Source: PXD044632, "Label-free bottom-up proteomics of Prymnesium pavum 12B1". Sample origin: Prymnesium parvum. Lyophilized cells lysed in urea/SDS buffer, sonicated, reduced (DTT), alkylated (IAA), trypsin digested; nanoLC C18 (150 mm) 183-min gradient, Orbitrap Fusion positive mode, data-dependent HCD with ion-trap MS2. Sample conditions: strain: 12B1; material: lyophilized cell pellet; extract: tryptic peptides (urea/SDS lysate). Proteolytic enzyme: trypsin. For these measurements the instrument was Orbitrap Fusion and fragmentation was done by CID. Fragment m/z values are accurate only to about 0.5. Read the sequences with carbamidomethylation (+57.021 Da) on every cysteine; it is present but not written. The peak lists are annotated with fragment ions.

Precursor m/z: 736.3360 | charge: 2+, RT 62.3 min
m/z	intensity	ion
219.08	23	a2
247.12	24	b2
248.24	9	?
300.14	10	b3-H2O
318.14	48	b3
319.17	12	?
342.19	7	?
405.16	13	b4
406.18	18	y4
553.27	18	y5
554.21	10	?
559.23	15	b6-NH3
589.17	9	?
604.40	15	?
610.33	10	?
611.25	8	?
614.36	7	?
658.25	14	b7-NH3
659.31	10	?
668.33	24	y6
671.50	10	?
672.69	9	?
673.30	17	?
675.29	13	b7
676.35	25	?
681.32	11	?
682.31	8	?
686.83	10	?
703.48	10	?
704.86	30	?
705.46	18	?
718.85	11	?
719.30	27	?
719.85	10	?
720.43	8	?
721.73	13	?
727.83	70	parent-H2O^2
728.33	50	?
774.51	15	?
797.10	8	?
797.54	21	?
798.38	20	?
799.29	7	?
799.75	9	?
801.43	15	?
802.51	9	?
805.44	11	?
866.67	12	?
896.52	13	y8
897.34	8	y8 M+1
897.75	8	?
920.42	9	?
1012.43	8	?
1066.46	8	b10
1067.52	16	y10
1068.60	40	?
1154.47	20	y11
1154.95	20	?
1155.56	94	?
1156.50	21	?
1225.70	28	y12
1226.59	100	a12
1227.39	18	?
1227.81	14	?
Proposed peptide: M(+15.99)VASGNVEDFTSAK, probability 99%
Modifications: oxidation on M1; Elemental formula: C61H98N16O24S; Precursor error: -5.8 ppm; Bond coverage: 8 of 13; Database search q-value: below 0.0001; Measured neutral mass: 1470.657 Da